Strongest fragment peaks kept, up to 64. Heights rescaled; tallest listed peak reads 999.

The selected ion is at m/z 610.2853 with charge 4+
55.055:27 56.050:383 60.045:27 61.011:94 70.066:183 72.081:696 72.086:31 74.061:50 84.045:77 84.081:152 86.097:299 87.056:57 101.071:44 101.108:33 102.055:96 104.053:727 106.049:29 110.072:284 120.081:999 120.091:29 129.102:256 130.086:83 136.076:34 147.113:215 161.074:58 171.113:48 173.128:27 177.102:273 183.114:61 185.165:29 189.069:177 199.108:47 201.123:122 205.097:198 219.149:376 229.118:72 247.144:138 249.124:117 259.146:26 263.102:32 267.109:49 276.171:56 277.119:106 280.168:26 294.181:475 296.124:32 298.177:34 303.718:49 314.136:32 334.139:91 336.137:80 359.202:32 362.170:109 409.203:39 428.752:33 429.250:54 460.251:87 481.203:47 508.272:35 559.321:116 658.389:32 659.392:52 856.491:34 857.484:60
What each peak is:
imm V: 72.081
y(1)++: 74.061
imm E-H2O: 84.045
imm K-NH3: 84.081
imm Q: 101.071
imm K: 101.108
imm E: 102.055
imm M: 104.053
imm H: 110.072
imm F: 120.081
y(1)-H2O: 129.102
y(1)-NH3: 130.086
y(1): 147.113
a(2): 161.074
int VA: 171.113
int GF-CO: 177.102
b(2): 189.069
int EV-CO: 201.123
int GF: 205.097
int EV: 229.118
int FE-CO: 249.124
int DF: 263.102
int HE: 267.109
y(2)-H2O: 276.171
int FE: 277.119
y(2): 294.181
int GFE: 334.139
b(3): 336.137
int VDF: 362.170
y(3): 409.203
int HEVD: 481.203
y(4): 508.272
Top hit: MGFEVEAAHHEVAAGQHEVDFK
Certainty: high
Formula: C107H156N30O34S | Share of listed intensity explained: 70% | Cleavages seen: 6 of 21 | From protein: Glutamine synthetase (FTRO_0021440, A0A3F3GY18) | Observed mass: 2437.112 Da | Stretches of unproven order: M1-G2, E4-E18

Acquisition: Sample species: Fructobacillus tropaeoli. Protease for the digest: trypsin. Peptides were fragmented with HCD and the spectra were recorded on Q Exactive HF.